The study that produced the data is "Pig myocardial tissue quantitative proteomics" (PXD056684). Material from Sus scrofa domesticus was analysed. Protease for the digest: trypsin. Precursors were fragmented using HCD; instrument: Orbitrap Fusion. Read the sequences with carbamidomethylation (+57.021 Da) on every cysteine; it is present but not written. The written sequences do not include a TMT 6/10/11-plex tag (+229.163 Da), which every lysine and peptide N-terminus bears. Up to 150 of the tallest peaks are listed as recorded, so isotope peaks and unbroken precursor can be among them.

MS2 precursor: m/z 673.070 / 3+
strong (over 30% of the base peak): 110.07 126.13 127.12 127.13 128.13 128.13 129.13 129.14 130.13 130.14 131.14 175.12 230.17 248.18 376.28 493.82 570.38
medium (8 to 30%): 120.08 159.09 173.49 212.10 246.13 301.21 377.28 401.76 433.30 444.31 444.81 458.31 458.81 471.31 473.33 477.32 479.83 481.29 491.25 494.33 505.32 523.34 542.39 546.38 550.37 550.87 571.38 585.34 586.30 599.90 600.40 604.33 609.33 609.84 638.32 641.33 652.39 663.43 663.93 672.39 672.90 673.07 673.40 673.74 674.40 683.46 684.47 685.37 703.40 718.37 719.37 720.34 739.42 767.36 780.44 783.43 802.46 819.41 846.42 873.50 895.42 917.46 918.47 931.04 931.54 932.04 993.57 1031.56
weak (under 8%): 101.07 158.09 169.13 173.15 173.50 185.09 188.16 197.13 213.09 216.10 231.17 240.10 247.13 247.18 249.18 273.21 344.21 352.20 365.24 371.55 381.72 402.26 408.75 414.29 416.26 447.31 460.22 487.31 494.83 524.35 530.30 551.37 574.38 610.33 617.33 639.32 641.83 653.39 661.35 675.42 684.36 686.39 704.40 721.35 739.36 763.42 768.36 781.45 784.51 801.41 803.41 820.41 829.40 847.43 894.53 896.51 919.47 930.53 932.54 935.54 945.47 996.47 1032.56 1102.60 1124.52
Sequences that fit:
- KTNLALVVGTNSWR 99%
PTMs: only the fixed ones; Chemical formula: C85[13C]8H155N23[15N]2O24; Calculated mass: 2016.1886 Da; Intensity explained: 45%; Bonds covered: 7 of 13; Residues the ladder does not order: K1-N3, G9-W13
Peak labels: 230.17 [tag ion], 127.13 [tag reporter], 129.13 [tag reporter], 128.13 [tag reporter], 126.13 [tag reporter], 130.13 [tag reporter], 129.14 [tag reporter], 128.13 [tag reporter], 131.14 [tag reporter], 127.12 [tag reporter], 493.82 [b5 2+], 175.12 [y1], 130.14 [tag reporter], 401.76 [b3 2+], 550.37 [b6 2+], 673.07 [precursor 3+], 494.33 [b5 2+ isotope], 819.41 [y7], 458.31 [b4 2+], 1031.56 [y9], 720.34 [y6], 918.47 [y8], 599.90 [b7 2+], 550.87 [b6 2+ isotope], 458.81 [b4 2+ isotope], 673.40 [precursor 3+ isotope], 673.74 [precursor 3+ 2nd isotope], 159.09 [immonium W], 600.40 [b7 2+ isotope], 494.83 [b5 2+ 2nd isotope], 820.41 [y7 isotope], 231.17 [tag ion isotope], 1032.56 [y9 isotope], 784.51 [b3-H2O], 402.26 [b3 2+ isotope], 1102.60 [y10], 919.47 [y8 isotope], 721.35 [y6 isotope], 158.09 [y1-NH3], 551.37 [b6 2+ 2nd isotope]
Likely also present: AIGVLTSGGDAQGMNAAVR, charge 3, m/z 673.03; its peaks: 414.29 [b2], 416.26 [y4], 471.31 [b3], 530.30 [y5], 570.38 [b4], 661.35 [y6], 683.46 [b5], 718.37 [y7], 846.42 [y8], 917.46 [y9]